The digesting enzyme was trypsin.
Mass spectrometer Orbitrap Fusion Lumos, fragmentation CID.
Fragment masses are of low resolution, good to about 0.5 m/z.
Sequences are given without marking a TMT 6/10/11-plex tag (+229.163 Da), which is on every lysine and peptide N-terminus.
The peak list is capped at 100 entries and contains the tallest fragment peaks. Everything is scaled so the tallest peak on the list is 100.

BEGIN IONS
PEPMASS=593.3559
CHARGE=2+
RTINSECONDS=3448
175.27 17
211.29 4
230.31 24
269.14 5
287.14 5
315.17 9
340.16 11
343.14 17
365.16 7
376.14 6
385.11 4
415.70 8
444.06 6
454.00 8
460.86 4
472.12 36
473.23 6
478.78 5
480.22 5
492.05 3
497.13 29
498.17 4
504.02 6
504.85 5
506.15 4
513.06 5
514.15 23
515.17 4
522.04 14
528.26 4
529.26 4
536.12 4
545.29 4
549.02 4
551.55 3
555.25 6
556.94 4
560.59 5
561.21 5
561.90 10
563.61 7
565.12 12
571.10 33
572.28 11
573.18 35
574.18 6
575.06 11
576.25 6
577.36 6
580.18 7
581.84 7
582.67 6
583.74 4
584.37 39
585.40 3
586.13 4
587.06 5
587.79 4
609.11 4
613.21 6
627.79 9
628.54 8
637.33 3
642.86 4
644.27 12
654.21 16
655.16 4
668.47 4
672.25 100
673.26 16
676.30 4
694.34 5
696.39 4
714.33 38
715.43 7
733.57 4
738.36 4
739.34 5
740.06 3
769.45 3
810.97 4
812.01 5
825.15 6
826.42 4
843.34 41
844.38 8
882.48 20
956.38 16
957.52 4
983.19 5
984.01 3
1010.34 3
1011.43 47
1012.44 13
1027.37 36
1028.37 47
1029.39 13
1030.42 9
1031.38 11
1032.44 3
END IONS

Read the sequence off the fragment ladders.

For the precursor at m/z 593.3559 in charge state 2+, the neutral mass is 1184.697 Da.

y ions: C-terminus first, starting mass water plus a proton (19.018):
y(n) 514.15: +495.13 = a gap, left open
y(n) 613.21: +99.06 = V
y(n) 714.33: +101.12 = T
y(n) 843.34: +129.01 = E
MH+ exceeds the last y ion by 342.36, corresponding to L/I with the terminal +229.16

b series (read from the N-terminus; start 1.007, a proton):
b1 343.14: +342.13 = L/I with the terminal +229.16
b2 472.12: +128.98 = E
b3 573.18: +101.06 = T
b4 672.25: +99.07 = V
b5 769.45: +97.20 = P
b6 882.48: +113.03 = L/I
b7 1011.43: +128.95 = E
Last b ion to whole peptide (MH+, less water): 156.26 = R

The assignment is LETVPLER, and calculation gives its mass as 1184.697 Da. Telling L from I takes more than these masses.

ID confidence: 99%
Matched peaks: [(672.25, "b4"), (1011.43, "b7"), (843.34, "y7"), (584.37, "parent-18^2+"), (714.33, "y6"), (472.12, "b2"), (573.18, "b3"), (497.13, "y4-17"), (514.15, "y4"), (882.48, "b6"), (343.14, "b1"), (673.26, "b4 isotope"), (654.21, "b4-18"), (1012.44, "b7 isotope"), (644.27, "a4"), (315.17, "a1"), (844.38, "y7 isotope"), (715.43, "y6 isotope"), (555.25, "b3-18"), (574.18, "b3 isotope"), (473.23, "b2 isotope"), (613.21, "y5"), (515.17, "y4 isotope"), (655.16, "b4-18 isotope"), (545.29, "a3"), (498.17, "y4-17 isotope"), (769.45, "b5")]